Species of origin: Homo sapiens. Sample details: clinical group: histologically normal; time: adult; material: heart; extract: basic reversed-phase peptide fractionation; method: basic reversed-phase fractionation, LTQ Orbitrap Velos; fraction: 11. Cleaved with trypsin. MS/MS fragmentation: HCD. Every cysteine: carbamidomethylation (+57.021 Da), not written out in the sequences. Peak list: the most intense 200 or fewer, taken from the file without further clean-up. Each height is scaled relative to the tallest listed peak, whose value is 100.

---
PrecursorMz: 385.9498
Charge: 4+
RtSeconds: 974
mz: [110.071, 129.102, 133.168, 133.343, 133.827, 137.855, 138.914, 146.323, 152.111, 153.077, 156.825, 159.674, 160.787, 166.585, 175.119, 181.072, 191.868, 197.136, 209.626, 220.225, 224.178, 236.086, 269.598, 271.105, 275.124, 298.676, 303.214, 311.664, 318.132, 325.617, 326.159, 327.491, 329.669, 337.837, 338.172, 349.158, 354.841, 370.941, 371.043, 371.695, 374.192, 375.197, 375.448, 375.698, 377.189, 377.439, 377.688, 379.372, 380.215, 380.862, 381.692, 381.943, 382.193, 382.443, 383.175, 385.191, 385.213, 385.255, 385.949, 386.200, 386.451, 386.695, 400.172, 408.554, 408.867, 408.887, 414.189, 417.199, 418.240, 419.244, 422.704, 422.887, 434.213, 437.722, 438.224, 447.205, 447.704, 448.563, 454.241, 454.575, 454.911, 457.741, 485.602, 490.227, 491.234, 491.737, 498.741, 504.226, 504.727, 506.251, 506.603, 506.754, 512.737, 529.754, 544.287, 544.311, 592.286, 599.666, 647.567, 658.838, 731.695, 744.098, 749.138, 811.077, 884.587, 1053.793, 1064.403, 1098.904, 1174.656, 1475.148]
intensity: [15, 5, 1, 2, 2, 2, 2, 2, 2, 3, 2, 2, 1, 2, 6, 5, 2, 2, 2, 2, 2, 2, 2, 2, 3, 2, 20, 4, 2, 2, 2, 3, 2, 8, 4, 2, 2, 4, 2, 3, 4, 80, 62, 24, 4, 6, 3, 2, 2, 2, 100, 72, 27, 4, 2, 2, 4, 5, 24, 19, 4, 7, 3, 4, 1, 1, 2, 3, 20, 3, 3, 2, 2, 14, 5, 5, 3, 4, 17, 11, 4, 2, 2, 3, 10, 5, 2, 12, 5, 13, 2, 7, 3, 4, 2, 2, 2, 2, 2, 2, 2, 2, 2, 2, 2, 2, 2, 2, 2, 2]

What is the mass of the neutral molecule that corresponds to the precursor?
Using (m/z − 1.00728) × 4, the mass is 1539.770 Da.

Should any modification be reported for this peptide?
Yes. To be listed: carbamylation on the N-terminus.

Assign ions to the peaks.
| m/z | ion |
|---|---|
| 175.12 | y1 |
| 303.21 | y2 |
| 152.11 | y2^2+ |
| 418.24 | y3 |
| 209.63 | y3^2+ |
| 437.72 | y7^2+ |
| 506.25 | y8^2+ |
| 337.84 | y8^3+ |
| 408.55 | y10^3+ |
| 454.24 | y11^3+ |
| 181.07 | b1 |
| 318.13 | b2 |
| 417.20 | b3 |
| 512.74 | b8^2+ |
| 371.70 | y6-17^2+ |
| 447.21 | b7-17^2+ |
| 504.23 | b8-17^2+ |
| 153.08 | a1 |
| 381.69 | precursor-17^4+ |
| 385.95 | precursor^4+ |
| 110.07 | immonium H |
| 338.17 | y8^3+ 13C |
| 381.94 | precursor-17^4+ 13C |
| 382.19 | precursor-17^4+ 13C2 |
| 382.44 | precursor-17^4+ 13C3 |
| 386.20 | precursor^4+ 13C |
| 386.45 | precursor^4+ 13C2 |
| 408.89 | y10^3+ 13C |
| 419.24 | y3 13C |
| 438.22 | y7^2+ 13C |
| 447.70 | b7-17^2+ 13C |
| 454.58 | y11^3+ 13C |
| 454.91 | y11^3+ 13C2 |
| 504.73 | b8-17^2+ 13C |
| 506.75 | y8^2+ 13C |

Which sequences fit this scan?
1) (carb)-HHVLHDQNVDKR (99%)